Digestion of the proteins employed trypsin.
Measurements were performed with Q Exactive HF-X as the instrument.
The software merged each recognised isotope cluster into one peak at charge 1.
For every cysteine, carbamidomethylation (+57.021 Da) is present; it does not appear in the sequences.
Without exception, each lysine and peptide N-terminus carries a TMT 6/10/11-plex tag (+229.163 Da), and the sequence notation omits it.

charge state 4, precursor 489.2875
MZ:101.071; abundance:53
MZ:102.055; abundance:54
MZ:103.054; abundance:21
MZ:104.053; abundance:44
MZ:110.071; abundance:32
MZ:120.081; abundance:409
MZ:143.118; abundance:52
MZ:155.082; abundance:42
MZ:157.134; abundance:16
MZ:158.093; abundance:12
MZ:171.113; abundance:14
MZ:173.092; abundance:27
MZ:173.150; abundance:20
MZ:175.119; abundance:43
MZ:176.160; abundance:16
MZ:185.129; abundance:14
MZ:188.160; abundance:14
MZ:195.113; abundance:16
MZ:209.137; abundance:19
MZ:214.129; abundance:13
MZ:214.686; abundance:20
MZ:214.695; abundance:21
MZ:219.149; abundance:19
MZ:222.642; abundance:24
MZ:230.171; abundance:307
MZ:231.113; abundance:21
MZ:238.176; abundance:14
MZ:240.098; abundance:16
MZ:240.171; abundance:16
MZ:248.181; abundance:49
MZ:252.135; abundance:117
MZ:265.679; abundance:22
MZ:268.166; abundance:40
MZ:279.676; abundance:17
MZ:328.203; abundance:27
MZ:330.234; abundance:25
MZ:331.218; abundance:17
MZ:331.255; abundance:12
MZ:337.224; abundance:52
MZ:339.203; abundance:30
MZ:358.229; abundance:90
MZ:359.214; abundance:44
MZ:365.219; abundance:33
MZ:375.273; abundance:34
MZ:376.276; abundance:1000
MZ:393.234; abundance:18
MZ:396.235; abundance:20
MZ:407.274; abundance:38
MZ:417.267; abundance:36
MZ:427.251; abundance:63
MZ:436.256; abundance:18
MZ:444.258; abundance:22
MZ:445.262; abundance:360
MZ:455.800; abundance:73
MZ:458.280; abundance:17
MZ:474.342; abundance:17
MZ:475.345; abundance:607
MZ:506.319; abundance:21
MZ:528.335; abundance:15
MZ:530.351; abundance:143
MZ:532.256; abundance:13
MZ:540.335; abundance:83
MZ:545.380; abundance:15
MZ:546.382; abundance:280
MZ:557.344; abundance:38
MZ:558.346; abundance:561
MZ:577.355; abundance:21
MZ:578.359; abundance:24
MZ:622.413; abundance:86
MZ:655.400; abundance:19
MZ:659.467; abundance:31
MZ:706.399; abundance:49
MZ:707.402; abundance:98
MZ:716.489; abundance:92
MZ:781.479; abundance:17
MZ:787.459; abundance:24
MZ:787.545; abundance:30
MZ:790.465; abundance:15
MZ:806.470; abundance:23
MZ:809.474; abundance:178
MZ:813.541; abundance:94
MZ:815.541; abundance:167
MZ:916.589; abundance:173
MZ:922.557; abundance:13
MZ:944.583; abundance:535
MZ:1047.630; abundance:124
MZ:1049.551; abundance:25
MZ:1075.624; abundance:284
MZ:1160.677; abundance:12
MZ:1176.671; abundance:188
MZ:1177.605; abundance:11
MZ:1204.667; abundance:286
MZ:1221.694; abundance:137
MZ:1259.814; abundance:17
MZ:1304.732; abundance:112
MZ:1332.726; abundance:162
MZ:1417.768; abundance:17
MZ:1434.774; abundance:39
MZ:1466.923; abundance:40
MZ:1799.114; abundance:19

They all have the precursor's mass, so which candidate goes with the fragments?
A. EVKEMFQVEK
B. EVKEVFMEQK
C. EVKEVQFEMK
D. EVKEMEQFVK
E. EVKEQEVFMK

Answer: D

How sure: almost certain, 99%
Assignments: 376.276 y1, 475.345 y2, 944.583 b4, 120.081 imm F, 230.171 whole tag, 1204.667 b6, 1075.624 b5, 1176.671 a6, 916.589 a4, 815.541 b3, 1332.726 b7, 1047.630 a5, 1304.732 a7, 622.413 y3, 102.055 imm E, 101.071 imm Q, 359.214 b1, 104.053 imm M, 787.545 a3, 458.280 b2, 331.218 a1, 238.176 y2++